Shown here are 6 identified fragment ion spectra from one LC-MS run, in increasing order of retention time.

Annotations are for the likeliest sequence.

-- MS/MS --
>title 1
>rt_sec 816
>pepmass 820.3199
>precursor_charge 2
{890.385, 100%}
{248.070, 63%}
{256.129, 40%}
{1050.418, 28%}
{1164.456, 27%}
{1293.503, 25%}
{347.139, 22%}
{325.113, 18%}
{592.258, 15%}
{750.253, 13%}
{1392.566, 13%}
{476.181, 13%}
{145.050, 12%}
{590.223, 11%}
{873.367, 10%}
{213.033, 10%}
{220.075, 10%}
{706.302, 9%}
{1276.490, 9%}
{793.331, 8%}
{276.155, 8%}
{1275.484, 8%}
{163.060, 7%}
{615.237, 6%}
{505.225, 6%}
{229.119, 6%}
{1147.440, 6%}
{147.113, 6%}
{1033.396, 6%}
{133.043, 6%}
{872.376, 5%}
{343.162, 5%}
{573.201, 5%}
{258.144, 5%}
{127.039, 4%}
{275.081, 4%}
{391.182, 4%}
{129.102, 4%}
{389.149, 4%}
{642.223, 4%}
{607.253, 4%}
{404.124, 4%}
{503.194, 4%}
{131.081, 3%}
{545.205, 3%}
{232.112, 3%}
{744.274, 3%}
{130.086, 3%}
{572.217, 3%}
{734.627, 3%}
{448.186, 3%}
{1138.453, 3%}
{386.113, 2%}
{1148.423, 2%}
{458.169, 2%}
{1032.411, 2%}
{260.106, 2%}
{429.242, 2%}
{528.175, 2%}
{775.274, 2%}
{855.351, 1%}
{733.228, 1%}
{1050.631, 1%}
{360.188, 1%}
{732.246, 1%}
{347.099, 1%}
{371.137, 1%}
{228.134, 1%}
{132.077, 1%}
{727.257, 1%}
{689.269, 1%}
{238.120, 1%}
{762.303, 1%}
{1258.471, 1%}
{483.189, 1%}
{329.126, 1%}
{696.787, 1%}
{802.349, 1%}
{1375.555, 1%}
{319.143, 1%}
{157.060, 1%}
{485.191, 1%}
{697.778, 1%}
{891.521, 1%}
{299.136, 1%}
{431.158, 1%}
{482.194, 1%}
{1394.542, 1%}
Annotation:
147.113 y1+ +K
276.155 y2+ +E
391.182 y3+ +D
505.225 y4+ +N
592.258 y5+ +S
706.302 y6+ +N
793.331 y7+ +S
890.385 y8+ +P
1050.418 y9+ +C(cam)
1164.456 y10+ +N
1293.503 y11+ +E
1392.566 y12+ +V
696.787 y12++
248.070 b2+ +SC(cam)
347.139 b3+ +V
476.181 b4+ +E
590.223 b5+ +N
750.253 b6+ +C(cam)
129.102 y1-H2O+
130.086 y1-NH3+
258.144 y2-H2O+
689.269 y6-NH3+
872.376 y8-H2O+
1032.411 y9-H2O+
1033.396 y9-NH3+
1147.440 y10-NH3+
1275.484 y11-H2O+
1375.555 y12-NH3+
329.126 b3-H2O+
458.169 b4-H2O+
572.217 b5-H2O+
573.201 b5-NH3+
732.246 b6-H2O+
733.228 b6-NH3+
220.075 a2+
319.143 a3+
448.186 a4+
229.119 int(VE)
232.112 int(C(cam)V-CO)
260.106 int(C(cam)V)
275.081 int(NC(cam))
299.136 int(PSN)
343.162 int(VEN)
371.137 int(C(cam)VE-H2O)
386.113 int(ENC(cam)-H2O)
389.149 int(C(cam)VE)
404.124 int(ENC(cam))
503.194 int(C(cam)VEN)
615.237 int(PSNSND)
133.043 imm(C(cam))
1276.490 y11-H2O+ isotope
Top hit: SC(cam)VENC(cam)PSNSNDEK
Estimated confidence: 99%

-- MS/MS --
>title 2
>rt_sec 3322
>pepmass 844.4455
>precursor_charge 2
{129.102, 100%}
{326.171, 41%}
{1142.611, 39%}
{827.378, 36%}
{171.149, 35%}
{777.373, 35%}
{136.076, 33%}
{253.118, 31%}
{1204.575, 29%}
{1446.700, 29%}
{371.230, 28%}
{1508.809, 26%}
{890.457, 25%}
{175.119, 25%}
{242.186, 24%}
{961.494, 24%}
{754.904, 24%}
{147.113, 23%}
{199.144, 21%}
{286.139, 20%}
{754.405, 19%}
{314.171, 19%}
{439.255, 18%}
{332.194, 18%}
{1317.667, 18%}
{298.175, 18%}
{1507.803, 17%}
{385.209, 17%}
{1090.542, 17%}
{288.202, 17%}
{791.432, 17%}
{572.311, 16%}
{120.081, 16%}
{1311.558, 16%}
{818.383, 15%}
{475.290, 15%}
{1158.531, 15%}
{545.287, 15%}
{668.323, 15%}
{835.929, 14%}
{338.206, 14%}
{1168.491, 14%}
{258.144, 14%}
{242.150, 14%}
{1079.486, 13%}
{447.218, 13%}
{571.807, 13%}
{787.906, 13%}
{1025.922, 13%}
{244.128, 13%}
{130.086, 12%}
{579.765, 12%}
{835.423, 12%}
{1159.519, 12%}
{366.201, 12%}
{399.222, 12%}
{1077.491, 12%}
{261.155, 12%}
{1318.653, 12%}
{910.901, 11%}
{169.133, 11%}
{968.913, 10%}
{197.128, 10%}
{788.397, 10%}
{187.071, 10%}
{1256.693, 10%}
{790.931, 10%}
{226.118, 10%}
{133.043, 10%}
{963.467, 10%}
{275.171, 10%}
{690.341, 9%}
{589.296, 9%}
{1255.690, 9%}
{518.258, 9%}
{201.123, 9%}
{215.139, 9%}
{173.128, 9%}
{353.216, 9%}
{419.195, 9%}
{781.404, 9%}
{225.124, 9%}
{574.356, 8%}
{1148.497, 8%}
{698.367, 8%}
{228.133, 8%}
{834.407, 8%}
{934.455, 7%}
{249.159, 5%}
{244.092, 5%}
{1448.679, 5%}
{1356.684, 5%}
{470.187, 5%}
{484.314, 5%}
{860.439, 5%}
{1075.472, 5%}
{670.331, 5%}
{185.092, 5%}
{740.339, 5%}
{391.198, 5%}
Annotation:
147.113 y1+ +K
261.155 y2+ +N
332.194 y3+ +A
447.218 y4+ +D
518.258 y5+ +A
589.296 y6+ +A
690.341 y7+ +T
777.373 y8+ +S
890.457 y9+ +L
961.494 y10+ +A
1090.542 y11+ +E
1204.575 y12+ +N
1317.667 y13+ +L
1446.700 y14+ +E
787.906 y15++ +K
242.186 b2+ +LK
371.230 b3+ +E
484.314 b4+ +L
1356.684 b13+
129.102 y1-H2O+
130.086 y1-NH3+
244.128 y2-NH3+
353.216 b3-H2O+
781.404 b7-NH3+
670.331 b13-NH3++
835.929 parent-NH3++
314.171 int(EAL)
Top hit: LKELNEALSTAADANK
Estimated confidence: 99%

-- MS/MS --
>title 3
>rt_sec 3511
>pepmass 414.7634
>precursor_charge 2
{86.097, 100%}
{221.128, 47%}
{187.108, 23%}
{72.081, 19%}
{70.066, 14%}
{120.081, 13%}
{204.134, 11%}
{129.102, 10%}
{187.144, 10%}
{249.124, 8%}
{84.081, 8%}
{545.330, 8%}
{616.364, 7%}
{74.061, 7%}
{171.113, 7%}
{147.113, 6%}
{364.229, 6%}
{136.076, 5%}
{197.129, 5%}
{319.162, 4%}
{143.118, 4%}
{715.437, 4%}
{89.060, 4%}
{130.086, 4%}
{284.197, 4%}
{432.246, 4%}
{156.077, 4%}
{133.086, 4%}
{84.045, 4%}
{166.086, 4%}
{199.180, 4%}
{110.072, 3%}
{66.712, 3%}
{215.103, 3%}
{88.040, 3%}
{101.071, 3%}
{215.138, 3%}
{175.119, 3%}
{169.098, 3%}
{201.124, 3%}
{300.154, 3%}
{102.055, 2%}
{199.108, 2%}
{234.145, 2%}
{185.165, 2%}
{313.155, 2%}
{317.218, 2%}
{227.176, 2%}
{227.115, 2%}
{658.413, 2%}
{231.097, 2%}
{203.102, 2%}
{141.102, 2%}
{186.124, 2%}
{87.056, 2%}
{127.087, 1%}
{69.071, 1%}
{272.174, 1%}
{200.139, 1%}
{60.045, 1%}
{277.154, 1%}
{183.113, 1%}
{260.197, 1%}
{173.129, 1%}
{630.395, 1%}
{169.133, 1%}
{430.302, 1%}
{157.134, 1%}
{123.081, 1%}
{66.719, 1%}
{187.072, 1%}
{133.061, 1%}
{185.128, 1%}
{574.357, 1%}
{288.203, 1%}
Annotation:
147.113 y1+ +K
204.134 y2+ +G
319.162 y3+ +D
432.246 y4+ +L
545.330 y5+ +L
658.413 y6+ +I
715.437 y7+ +G
171.113 b2+ +LG
284.197 b3+ +I
129.102 y1-H2O+
130.086 y1-NH3+
186.124 y2-H2O+
187.108 y2-NH3+
143.118 a2+
199.180 int(IL-CO)
227.176 int(IL)
84.081 imm(K-NH3)
86.097 imm(L/I)
88.040 imm(D)
Top hit: LGILLDGK
Estimated confidence: 99%

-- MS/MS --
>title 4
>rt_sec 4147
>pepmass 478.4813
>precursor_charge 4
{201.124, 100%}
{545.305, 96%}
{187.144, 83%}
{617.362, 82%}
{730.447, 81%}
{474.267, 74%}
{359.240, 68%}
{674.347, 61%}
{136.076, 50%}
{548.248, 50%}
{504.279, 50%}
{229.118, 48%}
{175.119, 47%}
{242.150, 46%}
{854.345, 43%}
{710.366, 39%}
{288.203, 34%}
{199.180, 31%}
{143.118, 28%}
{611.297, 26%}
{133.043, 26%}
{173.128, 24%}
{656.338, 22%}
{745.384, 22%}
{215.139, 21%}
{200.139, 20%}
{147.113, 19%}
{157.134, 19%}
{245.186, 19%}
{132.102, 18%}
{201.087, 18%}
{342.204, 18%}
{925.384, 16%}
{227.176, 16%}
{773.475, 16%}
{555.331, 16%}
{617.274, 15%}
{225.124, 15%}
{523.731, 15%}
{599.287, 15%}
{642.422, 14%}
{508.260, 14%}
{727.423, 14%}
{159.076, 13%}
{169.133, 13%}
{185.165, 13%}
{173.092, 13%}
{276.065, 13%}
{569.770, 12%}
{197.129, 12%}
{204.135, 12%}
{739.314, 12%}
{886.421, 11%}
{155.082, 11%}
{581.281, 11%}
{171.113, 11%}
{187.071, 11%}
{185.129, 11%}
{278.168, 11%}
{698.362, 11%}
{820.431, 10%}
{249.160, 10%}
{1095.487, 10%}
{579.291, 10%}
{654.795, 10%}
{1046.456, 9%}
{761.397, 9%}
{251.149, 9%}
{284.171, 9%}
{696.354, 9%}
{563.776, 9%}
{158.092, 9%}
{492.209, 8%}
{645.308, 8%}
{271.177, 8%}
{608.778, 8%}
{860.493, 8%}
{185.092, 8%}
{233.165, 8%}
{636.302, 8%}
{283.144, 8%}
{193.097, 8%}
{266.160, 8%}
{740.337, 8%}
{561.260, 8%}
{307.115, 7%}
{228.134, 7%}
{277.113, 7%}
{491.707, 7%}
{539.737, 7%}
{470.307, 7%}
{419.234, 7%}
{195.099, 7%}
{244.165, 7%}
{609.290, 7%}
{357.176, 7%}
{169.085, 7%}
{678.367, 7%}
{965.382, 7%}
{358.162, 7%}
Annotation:
175.119 y1+ +R
288.203 y2+ +L
359.240 y3+ +A
474.267 y4+ +D
545.305 y5+ +A
674.347 y6+ +E
745.384 y7+ +A
617.274 y12++
242.150 b2+ +LQ
357.176 b3+ +D
820.431 b8+
1095.487 b10+ +C(cam)D
548.248 b10++
158.092 y1-NH3+
271.177 y2-NH3+
656.338 y6-H2O+
225.124 b2-NH3+
539.737 b10-NH3++
133.043 imm(C(cam))
Top hit: LQDALHAAC(cam)DAAEADALR
Estimated confidence: 99%

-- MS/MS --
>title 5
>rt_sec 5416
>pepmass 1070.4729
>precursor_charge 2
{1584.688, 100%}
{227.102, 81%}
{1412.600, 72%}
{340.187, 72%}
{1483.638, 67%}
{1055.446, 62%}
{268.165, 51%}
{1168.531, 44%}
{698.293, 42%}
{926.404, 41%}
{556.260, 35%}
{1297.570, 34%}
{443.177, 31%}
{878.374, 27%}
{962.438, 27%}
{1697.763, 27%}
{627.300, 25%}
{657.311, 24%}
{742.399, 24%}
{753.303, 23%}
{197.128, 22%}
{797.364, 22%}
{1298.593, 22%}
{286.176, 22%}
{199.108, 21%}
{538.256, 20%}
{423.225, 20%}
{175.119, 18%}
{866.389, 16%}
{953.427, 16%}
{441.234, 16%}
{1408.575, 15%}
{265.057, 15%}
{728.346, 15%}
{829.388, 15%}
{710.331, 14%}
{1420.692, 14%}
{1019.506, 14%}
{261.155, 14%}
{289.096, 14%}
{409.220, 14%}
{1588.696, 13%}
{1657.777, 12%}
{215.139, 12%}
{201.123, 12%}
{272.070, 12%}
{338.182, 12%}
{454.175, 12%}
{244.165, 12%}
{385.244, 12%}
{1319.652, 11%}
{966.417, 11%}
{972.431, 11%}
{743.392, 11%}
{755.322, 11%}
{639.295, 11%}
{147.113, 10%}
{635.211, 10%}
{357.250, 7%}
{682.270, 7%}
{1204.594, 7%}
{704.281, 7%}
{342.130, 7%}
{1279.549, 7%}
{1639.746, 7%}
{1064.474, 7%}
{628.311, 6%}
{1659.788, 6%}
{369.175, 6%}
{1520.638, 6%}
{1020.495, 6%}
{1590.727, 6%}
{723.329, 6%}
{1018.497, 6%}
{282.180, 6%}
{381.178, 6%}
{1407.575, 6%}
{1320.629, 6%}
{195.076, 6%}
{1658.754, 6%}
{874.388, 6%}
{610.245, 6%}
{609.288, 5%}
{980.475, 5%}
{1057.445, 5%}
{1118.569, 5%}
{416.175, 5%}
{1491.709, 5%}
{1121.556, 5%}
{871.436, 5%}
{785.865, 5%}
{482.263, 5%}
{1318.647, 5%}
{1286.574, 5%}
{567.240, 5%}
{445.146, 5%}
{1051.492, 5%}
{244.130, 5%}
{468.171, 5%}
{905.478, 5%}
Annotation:
175.119 y1+ +R
338.182 y2+ +Y
409.220 y3+ +A
538.256 y4+ +E
698.293 y5+ +C(cam)
797.364 y6+ +V
926.404 y7+ +E
1055.446 y8+ +E
1168.531 y9+ +L
1297.570 y10+ +E
1412.600 y11+ +D
1483.638 y12+ +A
1584.688 y13+ +T
1697.763 y14+ +L
962.438 y16++ +PE
443.177 b4+
556.260 b5+ +L
657.311 b6+ +T
728.346 b7+ +A
1279.549 y10-H2O+
953.427 y16-H2O++
639.295 b6-H2O+
710.331 b7-H2O+
197.128 int(LT-H2O)
199.108 int(PE-CO)
215.139 int(LT)
227.102 int(PE)
268.165 int(LTA-H2O)
286.176 int(LTA)
340.187 int(PEL)
342.130 int(DPE)
441.234 int(PELT)
627.300 int(PELTAD)
Top hit: TDPELTADELEEVC(cam)EAYR
Estimated confidence: 99%

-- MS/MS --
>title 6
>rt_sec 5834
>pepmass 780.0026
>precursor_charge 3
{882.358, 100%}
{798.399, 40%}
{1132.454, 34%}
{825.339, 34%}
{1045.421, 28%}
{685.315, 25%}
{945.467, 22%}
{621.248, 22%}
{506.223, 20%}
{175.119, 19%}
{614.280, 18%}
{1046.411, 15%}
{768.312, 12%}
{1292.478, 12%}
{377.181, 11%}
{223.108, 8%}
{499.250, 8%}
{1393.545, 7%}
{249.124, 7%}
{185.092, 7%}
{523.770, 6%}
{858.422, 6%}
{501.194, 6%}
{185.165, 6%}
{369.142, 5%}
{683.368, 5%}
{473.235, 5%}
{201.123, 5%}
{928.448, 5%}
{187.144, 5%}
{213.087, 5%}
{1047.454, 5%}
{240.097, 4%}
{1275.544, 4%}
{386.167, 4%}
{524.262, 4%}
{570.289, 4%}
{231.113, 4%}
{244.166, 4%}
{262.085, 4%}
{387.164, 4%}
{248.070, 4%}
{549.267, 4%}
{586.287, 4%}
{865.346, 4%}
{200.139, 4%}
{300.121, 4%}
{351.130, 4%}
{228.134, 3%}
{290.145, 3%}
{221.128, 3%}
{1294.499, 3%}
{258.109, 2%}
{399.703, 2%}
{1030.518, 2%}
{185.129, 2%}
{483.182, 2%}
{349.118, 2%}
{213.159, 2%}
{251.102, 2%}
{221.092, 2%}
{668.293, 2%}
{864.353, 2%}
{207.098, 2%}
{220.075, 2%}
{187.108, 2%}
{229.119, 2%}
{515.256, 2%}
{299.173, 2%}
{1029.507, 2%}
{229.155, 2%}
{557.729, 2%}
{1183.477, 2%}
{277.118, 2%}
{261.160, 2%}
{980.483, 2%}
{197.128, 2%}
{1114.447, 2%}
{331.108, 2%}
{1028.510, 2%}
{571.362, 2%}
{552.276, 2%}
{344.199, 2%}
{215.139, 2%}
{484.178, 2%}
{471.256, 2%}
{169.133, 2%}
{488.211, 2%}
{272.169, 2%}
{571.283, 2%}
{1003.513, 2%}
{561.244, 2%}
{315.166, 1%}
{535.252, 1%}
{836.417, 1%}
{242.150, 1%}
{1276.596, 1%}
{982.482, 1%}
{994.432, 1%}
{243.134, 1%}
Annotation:
175.119 y1+ +R
290.145 y2+ +D
377.181 y3+ +S
506.223 y4+ +E
621.248 y5+ +D
768.312 y6+ +F
825.339 y7+ +G
882.358 y8+ +G
1045.421 y9+ +Y
1132.454 y10+ +S
1292.478 y11+ +C(cam)
1393.545 y12+ +T
213.087 b2+ +DP
300.121 b3+ +S
501.194 b5+ +SN
614.280 b6+ +I
685.315 b7+ +A
798.399 b8+ +L
945.467 b9+ +F
488.211 y4-H2O+
864.353 y8-H2O+
1114.447 y10-H2O+
557.729 y10-H2O++
369.142 b4-H2O+
483.182 b5-H2O+
668.293 b7-NH3+
928.448 b9-NH3+
1028.510 b10-H2O+
185.092 a2+
586.287 a6+
185.129 int(IA)
200.139 int(NI-CO)
220.075 int(C(cam)S-CO)
221.092 int(YG)
221.128 int(FT-CO)
223.108 int(SY-CO)
228.134 int(NI)
231.113 int(FT-H2O)
248.070 int(C(cam)S)
249.124 int(FT)
251.102 int(SY)
261.160 int(LF)
262.085 int(TC(cam))
299.173 int(NIA)
315.166 int(SNI)
331.108 int(TC(cam)S-H2O)
349.118 int(TC(cam)S)
386.167 int(PSSN)
499.250 int(PSSNI)
570.289 int(PSSNIA)
1029.507 b10-H2O+ isotope
1030.518 b10-H2O+ 2nd isotope
Top hit: DPSSNIALFTC(cam)SYGGFDESDR
Estimated confidence: 99%

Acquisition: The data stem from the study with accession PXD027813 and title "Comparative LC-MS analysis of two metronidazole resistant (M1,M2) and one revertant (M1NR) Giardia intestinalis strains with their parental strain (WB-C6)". Biological source: Giardia lamblia ATCC 50803. Conditions of this sample: material: trophozoite cells; medium: TYI-S-33; strain: WB-C6; genotype: parental, metronidazole sensitive. Digestion protease: trypsin. Recorded with HCD fragmentation (instrument: Q Exactive Plus).